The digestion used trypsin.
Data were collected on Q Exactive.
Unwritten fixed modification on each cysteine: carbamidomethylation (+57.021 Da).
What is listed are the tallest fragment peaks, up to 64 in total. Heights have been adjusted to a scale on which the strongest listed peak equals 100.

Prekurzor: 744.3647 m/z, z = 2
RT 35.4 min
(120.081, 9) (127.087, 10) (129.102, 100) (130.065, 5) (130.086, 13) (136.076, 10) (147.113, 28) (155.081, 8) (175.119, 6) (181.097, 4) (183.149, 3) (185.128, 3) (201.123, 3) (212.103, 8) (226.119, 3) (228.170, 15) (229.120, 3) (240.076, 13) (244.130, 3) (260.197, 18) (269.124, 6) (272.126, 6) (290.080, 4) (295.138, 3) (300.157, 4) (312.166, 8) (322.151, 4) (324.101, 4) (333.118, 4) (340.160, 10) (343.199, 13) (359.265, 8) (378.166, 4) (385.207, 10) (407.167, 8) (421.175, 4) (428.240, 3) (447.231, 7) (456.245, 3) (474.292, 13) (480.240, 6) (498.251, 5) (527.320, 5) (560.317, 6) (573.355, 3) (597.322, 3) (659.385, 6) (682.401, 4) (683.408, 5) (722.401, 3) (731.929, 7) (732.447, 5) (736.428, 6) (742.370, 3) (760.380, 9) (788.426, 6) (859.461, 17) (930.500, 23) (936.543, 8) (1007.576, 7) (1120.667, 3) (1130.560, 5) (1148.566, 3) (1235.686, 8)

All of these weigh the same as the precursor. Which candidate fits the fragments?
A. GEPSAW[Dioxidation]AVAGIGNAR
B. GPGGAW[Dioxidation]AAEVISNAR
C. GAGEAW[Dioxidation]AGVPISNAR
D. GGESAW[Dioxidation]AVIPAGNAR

(B)
A count of matched b and y ions gives 1 for A, 12 for B, 3 for C and 1 for D.

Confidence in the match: 90%
Ion assignments:
175.119,y1
447.231,y4
560.317,y5
659.385,y6
788.426,y7
859.461,y8
930.500,y9
1148.566,y10
155.081,b2
212.103,b3
269.124,b4
340.160,b5
1130.560,y10-H2O
322.151,b5-H2O
127.087,a2
312.166,a5
272.126,int(AAE)
300.157,int(AEV)